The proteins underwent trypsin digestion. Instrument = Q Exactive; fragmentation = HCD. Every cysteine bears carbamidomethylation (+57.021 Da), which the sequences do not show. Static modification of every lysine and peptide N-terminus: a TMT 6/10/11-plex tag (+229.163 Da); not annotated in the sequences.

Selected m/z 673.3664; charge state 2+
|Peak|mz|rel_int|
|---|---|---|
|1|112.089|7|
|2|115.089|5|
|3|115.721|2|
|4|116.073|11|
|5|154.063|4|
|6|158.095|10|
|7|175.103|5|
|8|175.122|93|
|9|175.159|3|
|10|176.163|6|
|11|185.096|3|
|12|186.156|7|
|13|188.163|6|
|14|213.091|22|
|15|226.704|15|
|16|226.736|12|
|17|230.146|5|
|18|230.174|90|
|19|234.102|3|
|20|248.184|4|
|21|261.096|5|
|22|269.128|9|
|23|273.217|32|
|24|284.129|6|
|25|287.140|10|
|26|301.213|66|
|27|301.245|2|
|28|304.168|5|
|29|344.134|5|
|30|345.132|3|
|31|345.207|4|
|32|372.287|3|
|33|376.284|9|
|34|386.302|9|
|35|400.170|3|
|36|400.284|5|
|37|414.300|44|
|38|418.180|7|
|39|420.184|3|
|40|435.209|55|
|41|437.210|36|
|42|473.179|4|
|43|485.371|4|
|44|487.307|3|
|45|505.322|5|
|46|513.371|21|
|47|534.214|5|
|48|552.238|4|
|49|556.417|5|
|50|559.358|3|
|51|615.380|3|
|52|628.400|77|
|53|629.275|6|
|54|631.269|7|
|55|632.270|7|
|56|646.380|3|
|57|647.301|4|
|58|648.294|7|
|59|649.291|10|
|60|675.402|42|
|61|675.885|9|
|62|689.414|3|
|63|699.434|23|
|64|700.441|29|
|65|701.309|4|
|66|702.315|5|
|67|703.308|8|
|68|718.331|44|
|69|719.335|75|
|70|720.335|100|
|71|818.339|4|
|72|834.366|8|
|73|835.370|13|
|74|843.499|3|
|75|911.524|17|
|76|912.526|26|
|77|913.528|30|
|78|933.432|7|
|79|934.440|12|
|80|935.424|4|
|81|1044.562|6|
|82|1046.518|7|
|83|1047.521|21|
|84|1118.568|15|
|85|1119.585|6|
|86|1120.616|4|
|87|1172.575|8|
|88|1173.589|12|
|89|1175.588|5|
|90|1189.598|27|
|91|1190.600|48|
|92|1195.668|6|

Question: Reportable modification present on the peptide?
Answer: Modifications to report: none.

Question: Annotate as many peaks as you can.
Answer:
175.122 y1+
304.168 y2+
435.209 y3+
647.301 y5+
718.331 y6+
301.213 b1+
414.300 b2+
513.371 b3+
628.400 b4+
699.434 b5+
911.524 b7+
158.095 y1-NH3+
287.140 y2-NH3+
418.180 y3-NH3+
629.275 y5-H2O+
701.309 y6-NH3+
273.217 a1+
386.302 a2+
485.371 a3+
284.129 int. DAP
344.134 int. PDM
473.179 int. PDME
112.089 imm R-NH3
230.174 cleaved tag
345.132 int. PDM 13C

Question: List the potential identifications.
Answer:
1. ALVDAPDMER (confidence 0.99)

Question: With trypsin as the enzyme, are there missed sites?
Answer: It has none.

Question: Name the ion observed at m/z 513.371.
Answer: The ion b3+ gives the peak at m/z 513.371; it corresponds to the first 3 residues (ALV), charge 1+.

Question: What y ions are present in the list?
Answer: y1, y2, y3, y5 and y6.